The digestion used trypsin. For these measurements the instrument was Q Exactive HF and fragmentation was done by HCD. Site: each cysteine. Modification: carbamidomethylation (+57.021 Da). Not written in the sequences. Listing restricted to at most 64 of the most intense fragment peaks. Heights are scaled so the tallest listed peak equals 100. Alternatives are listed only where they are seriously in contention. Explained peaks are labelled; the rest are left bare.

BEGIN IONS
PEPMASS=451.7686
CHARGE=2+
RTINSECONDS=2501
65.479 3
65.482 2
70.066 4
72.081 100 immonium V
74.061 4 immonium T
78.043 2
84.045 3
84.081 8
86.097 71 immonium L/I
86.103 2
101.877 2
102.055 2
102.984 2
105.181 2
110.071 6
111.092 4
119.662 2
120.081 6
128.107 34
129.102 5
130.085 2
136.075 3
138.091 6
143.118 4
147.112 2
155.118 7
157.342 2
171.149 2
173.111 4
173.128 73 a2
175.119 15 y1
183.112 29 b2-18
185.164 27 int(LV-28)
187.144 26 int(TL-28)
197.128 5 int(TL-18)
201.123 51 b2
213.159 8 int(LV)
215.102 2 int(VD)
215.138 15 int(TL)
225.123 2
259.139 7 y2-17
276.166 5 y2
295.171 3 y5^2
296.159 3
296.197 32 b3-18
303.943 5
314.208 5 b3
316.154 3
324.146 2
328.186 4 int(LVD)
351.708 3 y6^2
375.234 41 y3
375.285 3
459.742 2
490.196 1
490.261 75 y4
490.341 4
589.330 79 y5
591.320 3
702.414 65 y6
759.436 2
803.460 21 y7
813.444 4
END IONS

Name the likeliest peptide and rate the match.
  VTLVDVTR, 0.99

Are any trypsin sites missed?
Zero.